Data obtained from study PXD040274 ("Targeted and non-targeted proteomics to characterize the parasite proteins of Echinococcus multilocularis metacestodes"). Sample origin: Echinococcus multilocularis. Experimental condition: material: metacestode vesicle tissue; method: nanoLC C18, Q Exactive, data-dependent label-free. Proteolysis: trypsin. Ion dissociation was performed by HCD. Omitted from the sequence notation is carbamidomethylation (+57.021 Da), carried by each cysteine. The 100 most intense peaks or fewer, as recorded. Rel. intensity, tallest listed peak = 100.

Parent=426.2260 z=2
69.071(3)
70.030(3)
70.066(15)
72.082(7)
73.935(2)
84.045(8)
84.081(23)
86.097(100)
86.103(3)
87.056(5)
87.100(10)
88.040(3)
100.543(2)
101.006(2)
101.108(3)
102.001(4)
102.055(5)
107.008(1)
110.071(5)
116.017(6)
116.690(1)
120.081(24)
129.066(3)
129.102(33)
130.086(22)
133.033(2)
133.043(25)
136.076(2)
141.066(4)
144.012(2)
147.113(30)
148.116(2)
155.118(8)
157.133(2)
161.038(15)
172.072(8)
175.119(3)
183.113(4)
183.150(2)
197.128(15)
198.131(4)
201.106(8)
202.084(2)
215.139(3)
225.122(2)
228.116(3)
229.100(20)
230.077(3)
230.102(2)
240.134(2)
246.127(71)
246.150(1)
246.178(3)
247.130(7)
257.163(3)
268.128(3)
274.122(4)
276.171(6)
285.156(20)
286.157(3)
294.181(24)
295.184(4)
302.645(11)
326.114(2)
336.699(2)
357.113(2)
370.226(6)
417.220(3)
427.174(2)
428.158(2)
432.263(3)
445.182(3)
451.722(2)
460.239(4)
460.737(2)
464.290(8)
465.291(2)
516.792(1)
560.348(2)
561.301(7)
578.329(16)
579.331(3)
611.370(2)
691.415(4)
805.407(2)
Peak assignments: 84.081 (imm K-NH3), 86.097 (imm L/I), 87.056 (imm N), 87.100 (imm L/I iso1), 101.108 (imm K), 120.081 (imm F), 129.102 (y1-H2O), 130.086 (y1-NH3), 133.043 (a1), 147.113 (y1), 148.116 (y1 iso1), 172.072 (NG internal), 246.127 (a2), 247.130 (a2 iso1), 274.122 (b2), 276.171 (y2-H2O), 285.156 (ING internal), 286.157 (ING internal iso1), 294.181 (y2), 295.184 (y2 iso1), 417.220 (precursor-H2O 2+), 428.158 (b4-NH3), 445.182 (b4), 464.290 (y4), 465.291 (y4 iso1), 561.301 (y5-NH3), 578.329 (y5), 579.331 (y5 iso1), 691.415 (y6)
Call: CINGLFK
Est. probability: 99%
Calculated monoisotopic mass: 850.4371 Da
Precursor mass error: +0.4 ppm
Bond coverage: 6 of 6
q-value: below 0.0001
Protein match: Sarcoplasmic calcium binding protein (EmuJ_000184100, A0A087W0L2)
Protein positions: 103-109
Measured neutral mass: 850.437 Da